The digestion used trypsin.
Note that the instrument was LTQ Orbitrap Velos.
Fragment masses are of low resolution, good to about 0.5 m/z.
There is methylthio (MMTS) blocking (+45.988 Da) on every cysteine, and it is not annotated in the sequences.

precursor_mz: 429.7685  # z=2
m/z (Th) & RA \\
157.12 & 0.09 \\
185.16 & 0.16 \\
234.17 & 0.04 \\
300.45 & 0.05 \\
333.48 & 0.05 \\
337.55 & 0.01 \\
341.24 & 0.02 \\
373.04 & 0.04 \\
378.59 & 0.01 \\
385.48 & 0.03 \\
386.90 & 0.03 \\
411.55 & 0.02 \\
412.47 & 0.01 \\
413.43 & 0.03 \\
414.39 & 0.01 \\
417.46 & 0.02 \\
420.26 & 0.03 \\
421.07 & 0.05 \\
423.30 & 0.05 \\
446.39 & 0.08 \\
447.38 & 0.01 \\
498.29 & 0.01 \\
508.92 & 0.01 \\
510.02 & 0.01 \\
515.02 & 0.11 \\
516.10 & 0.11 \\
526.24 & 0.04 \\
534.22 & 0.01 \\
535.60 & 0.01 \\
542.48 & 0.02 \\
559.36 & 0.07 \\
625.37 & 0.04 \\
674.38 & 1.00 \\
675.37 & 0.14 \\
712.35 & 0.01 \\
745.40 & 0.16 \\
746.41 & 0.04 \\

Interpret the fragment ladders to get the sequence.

Precursor record: m/z 429.7685 | charge 2+ | neutral mass 857.522 Da.

y fragments, read from the C-terminus, starting with one water and one proton (19.018):
y2 234.17: +215.15 = a mass that would fit K/Q + S, or N + T
y3 333.48: +99.31 = V
y4 446.39: +112.91 = L/I
y5 559.36: +112.97 = L/I
y6 674.38: +115.02 = D
y7 745.40: +71.02 = A
Beyond the last y ion, up to the whole peptide (MH+): 113.13 = L/I

The b ladder begins at 1.007 (a proton) and is read from the N-terminus:
b2 185.16: +184.15 = a mass that would fit A + L/I, or P + S
b4 413.43: +228.27 = a mass that would fit D + L/I, or E + V, or M + P, or N + N
b5 526.24: +112.81 = L/I
b6 625.37: +99.13 = V
The gap from the last b ion to the whole peptide (MH+, less water) is 215.15, which corresponds to a mass that would fit K/Q + S, or N + T

So far the sequence reads LADLLV(215.15 Da), with masses in place of the unread parts. L = Leu or Ile.

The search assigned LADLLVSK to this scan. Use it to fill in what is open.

Gap 215.15 -> SK (215.127)
Whole peptide: calculated 857.522 Da, measured 857.522.

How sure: 99%
Assignments: 234.17 y2 | 333.48 y3 | 446.39 y4 | 559.36 y5 | 674.38 y6 | 745.40 y7 | 185.16 b2 | 413.43 b4 | 526.24 b5 | 625.37 b6 | 542.48 y5-NH3 | 157.12 a2 | 414.39 b4 iso1 | 447.38 y4 iso1 | 675.37 y6 iso1 | 746.41 y7 iso1